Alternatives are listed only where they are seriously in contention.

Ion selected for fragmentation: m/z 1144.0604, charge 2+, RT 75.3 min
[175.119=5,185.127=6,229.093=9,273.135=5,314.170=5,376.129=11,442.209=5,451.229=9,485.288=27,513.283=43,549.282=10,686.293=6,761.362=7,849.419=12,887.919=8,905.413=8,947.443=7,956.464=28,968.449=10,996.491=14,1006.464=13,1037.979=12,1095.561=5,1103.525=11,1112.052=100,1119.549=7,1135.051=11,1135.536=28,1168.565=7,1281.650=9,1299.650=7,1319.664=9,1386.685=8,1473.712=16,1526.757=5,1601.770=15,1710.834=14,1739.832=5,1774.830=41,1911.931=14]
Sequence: VIYHPNEDTVITGSPDM(+15.99)NIR
Confidence: 99%
Other possibilities: none found
Molecular formula: C98H155N27O34S
Calculated mass: 2286.0950 Da
Precursor mass error: +4.9 ppm
Matched intensity: 67%
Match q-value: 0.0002
Source protein: Pre-mRNA-processing factor 19 (Prp19, Q7KLW9)
Location: 271-290
Observed mass: 2286.106 Da
Order taken from the database: V1-I2, Y3-H4, P5-D8, T9-V10, G13-S14, P15-D16, M17-I19
Annotated peaks:
prec-CH4SO++ 1112.052
b4+ 513.283
y16+ 1774.830
prec-NH3++ 1135.536
a4+ 485.288
y16-CH4SO+ 1710.834
y9+ 1006.464
y18++ 1037.979
prec-H2O++ 1135.051
b8+ 968.449
y4+ 549.282
b11+ 1281.650
y12+ 1319.664
y8+ 905.413
y16++ 887.919
y6+ 761.362
y17-H2O++ 947.443
y10+ 1119.549
b10+ 1168.565
y1+ 175.119
b14+ 1526.757

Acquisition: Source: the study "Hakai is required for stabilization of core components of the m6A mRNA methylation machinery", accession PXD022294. Taxonomy: Drosophila melanogaster. Recorded for this sample: strain: S2R+; material: cells; silac mix: Hakai knockdown (heavy) vs lacZ control knockdown (light), forward. Digestion was done with trypsin. MS instrument: Q Exactive Plus | fragmentation: HCD.